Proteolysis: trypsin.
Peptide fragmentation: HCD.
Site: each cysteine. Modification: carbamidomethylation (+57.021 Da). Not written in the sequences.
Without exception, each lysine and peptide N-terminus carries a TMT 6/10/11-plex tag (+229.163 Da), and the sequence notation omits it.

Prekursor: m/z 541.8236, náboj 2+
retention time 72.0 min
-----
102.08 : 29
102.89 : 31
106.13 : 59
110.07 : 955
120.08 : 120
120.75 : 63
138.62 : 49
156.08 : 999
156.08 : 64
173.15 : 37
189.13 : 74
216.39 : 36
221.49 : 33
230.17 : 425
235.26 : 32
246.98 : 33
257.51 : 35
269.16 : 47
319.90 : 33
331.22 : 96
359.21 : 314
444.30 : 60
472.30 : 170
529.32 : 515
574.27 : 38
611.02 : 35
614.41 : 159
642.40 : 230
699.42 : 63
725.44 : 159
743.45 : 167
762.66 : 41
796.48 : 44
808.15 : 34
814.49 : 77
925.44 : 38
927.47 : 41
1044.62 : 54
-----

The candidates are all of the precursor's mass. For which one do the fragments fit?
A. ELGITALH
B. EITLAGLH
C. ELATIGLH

Best fit: A

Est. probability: 0.99
What each peak is: 156.08 is y1, 110.07 is immonium H, 529.32 is b3, 230.17 is cleaved tag, 359.21 is b1, 642.40 is b4, 472.30 is b2, 743.45 is b5, 614.41 is a4, 725.44 is b5-H2O, 331.22 is a1, 814.49 is b6, 444.30 is a2, 269.16 is y2, 796.48 is b6-H2O